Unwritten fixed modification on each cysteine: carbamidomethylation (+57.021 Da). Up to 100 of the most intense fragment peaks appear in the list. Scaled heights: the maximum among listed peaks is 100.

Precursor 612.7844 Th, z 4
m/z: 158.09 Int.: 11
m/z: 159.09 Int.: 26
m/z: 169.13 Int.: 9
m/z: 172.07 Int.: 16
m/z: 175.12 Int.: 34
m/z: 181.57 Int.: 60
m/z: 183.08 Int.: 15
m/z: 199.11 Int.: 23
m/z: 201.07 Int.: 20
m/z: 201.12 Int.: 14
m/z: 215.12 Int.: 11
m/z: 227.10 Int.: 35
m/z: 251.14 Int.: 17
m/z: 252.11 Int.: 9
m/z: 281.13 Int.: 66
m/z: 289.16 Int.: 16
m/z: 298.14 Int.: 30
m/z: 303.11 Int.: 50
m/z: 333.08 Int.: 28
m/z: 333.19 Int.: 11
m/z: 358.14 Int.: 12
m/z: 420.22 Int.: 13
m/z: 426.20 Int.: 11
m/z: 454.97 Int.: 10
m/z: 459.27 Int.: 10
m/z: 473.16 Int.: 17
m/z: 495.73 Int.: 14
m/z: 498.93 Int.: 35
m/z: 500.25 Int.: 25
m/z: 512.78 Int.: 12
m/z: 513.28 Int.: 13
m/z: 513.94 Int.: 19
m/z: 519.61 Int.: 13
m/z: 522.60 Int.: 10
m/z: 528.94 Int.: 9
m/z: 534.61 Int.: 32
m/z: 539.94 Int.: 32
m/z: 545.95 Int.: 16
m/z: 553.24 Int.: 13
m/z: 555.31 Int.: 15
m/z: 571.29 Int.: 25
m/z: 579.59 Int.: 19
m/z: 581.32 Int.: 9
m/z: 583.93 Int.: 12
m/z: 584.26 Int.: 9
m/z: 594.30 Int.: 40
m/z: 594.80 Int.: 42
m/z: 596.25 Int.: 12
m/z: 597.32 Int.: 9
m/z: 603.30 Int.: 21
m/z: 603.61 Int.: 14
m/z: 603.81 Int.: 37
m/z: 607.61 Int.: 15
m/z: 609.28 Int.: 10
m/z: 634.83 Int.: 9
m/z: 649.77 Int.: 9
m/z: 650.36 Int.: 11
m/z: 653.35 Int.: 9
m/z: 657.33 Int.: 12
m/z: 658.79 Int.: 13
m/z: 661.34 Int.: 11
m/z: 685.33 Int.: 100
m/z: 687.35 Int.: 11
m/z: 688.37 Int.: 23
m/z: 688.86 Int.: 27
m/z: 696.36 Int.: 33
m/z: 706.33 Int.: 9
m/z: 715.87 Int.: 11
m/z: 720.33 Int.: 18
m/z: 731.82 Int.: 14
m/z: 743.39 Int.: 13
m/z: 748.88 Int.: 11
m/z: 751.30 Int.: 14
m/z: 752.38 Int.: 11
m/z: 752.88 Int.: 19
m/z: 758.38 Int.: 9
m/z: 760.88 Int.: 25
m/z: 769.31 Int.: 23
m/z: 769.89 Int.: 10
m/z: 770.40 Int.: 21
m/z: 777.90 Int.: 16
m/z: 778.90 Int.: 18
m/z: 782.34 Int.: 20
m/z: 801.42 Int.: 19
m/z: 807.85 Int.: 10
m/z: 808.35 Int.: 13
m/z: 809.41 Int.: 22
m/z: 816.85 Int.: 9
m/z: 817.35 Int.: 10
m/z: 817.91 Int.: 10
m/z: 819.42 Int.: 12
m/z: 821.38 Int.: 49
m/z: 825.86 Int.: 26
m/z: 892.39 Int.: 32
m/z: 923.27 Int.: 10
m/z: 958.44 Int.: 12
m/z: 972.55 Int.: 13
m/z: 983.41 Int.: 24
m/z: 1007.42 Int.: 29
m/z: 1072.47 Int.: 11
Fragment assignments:
mz,ion
175.12,y1+ +R
289.16,y2+ +N
720.33,y6+
821.38,y7+ +T
958.44,y8+ +H
1072.47,y9+ +N
731.82,y12++ +FNE
782.34,y13++ +T
825.86,y14++ +S
500.25,b4+
571.29,b5+ +A
685.33,b6+ +N
158.09,y1-NH3+
649.77,y11-NH3++
816.85,y14-H2O++
817.35,y14-NH3++
657.33,a6+
Candidate peptides: {"RIDDANISTFNENHTNSTENR": "confident, 99%"}
Formula: C98H154N34O40 | Precursor mass error: +1.0 ppm | Cleavages seen: 12 of 20 | From protein: Uncharacterized vacuolar membrane protein YNL115C (YNL115C, P53925) | Residues: 215-235 | Organism: Saccharomyces cerevisiae | Measured neutral mass: 2447.108 Da | Order not shown by the fragments: R1-D4, F10-E12, N16-E19

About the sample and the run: The sample under study is from Saccharomyces cerevisiae. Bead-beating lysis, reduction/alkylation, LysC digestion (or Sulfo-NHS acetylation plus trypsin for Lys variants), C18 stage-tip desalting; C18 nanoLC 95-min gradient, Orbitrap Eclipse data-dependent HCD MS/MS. Conditions of this sample: material: cells; medium: medium lacking leucine and uracil. Enzyme used for proteolysis: trypsin. The peptide ions were fragmented by HCD; the mass spectrometer was Orbitrap Eclipse.